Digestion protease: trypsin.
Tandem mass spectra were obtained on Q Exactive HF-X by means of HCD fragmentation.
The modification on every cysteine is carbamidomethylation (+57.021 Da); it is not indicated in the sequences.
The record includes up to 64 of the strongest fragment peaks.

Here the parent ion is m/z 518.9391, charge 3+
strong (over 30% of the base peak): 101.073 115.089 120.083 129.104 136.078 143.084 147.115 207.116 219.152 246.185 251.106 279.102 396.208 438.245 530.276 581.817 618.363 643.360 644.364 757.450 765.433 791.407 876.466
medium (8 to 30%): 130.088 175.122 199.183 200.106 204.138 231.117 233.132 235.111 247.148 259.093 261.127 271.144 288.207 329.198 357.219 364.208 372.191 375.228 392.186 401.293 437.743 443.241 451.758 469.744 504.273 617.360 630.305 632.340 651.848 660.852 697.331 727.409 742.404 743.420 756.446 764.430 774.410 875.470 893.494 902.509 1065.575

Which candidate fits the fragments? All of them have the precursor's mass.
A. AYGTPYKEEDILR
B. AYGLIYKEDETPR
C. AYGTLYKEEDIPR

Pick A, AYGTPYKEEDILR. Matched b and y ions: 11 for A, 5 for B and 5 for C.

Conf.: confident, 99%
Peaks accounted for: 136.078 [imm Y] | 175.122 [y(1)] | 207.116 [a(2)] | 235.111 [b(2)] | 288.207 [y(2)] | 401.293 [y(3)] | 443.241 [y(7)-NH3^2] | 451.758 [y(7)^2] | 581.817 [y(9)^2] | 632.340 [y(10)^2] | 651.848 [y(11)-H2O^2] | 660.852 [y(11)^2] | 774.410 [y(6)] | 902.509 [y(7)] | 1065.575 [y(8)]
Apparently also in the isolation window: AAQFIEEVK (2+, m/z 517.79): 143.084 [b(2)] | 147.115 [y(1)] | 246.185 [y(2)] | 271.144 [b(3)] | 375.228 [y(3)] | 504.273 [y(4)] | 617.360 [y(5)] | 764.430 [y(6)]